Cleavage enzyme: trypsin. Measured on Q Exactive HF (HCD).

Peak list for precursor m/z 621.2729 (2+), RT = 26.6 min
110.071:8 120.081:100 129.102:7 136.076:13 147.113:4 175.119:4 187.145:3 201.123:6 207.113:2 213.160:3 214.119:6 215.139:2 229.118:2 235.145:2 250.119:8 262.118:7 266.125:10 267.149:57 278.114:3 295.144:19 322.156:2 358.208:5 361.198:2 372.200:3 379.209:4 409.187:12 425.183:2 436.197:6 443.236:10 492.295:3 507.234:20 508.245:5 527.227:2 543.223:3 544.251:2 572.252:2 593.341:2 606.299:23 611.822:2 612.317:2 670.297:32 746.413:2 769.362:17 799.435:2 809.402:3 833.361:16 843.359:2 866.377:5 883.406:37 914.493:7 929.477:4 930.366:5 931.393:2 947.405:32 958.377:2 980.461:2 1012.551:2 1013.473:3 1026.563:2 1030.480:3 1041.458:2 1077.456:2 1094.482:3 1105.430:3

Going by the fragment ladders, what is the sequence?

The precursor has m/z 621.2729 and charge 2+, which gives a neutral mass of 1240.531 Da.

From a start of water plus a proton (19.018), the y ions read from the C-terminal end:
y1 175.119: +156.101 = R
y2 322.156: +147.037 = M(+15.99)
y3 436.197: +114.041 = N
y4 507.234: +71.037 = A
y5 670.297: +163.063 = Y
y6 833.361: +163.064 = Y
y7 947.405: +114.044 = N
y8 1094.482: +147.077 = F
Taking the last y ion from MH+ leaves 147.06 = F

Reading from the N-terminal end, the b series starts at a proton (1.007):
b2 295.144: +294.137 = perhaps F + F
b3 409.187: +114.043 = N
b4 572.252: +163.065 = Y

We match the spectrum to FFNYYANM[+15.9949]R, calculated mass 1240.534 Da.

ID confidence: 99%
Peak annotations: 120.081 [imm(F)] | 136.076 [imm(Y)] | 175.119 [y1] | 250.119 [internal NY-CO] | 262.118 [internal FN] | 267.149 [a2] | 278.114 [internal NY] | 295.144 [b2] | 322.156 [y2] | 372.200 [y3-CH4SO] | 409.187 [b3] | 425.183 [internal FNY] | 436.197 [y3] | 443.236 [y4-CH4SO] | 507.234 [y4] | 572.252 [b4] | 606.299 [y5-CH4SO] | 670.297 [y5] | 769.362 [y6-CH4SO] | 833.361 [y6] | 883.406 [y7-CH4SO] | 947.405 [y7] | 1030.480 [y8-CH4SO] | 1094.482 [y8]